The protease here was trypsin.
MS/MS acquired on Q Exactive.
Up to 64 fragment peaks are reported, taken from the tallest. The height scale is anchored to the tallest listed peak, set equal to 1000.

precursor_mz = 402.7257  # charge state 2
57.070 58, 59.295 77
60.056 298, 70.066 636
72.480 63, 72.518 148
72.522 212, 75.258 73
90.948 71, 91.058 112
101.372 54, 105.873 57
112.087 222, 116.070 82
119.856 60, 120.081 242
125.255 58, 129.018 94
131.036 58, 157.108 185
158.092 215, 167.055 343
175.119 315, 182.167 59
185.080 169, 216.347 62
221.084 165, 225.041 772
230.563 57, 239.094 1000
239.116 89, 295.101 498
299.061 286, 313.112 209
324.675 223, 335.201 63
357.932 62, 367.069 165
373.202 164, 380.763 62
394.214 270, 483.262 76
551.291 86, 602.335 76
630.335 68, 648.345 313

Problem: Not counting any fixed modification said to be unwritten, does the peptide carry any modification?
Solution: No, there is none to report.

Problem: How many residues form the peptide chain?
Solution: 7 residues in total.

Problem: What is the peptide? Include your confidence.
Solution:
* RPGATFR (0.95)

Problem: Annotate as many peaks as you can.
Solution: 70.066 [immonium P], 112.087 [immonium R-NH3], 120.081 [immonium F], 157.108 [y1-H2O], 158.092 [y1-NH3], 175.119 [y1], 324.675 [y6++], 394.214 [prec-NH3++], 483.262 [b5], 551.291 [y5], 602.335 [a6], 630.335 [b6], 648.345 [y6]

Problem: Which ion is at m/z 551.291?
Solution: m/z 551.291 is assigned as y5, that is, the last 5 residues (GATFR), charge 1+.

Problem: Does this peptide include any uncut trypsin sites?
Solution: It has none.

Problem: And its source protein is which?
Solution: Putative Carbohydrate/purine kinase, PfkB family (NITMOv2_3689, A0A0K2GGL4), residues 74 to 80.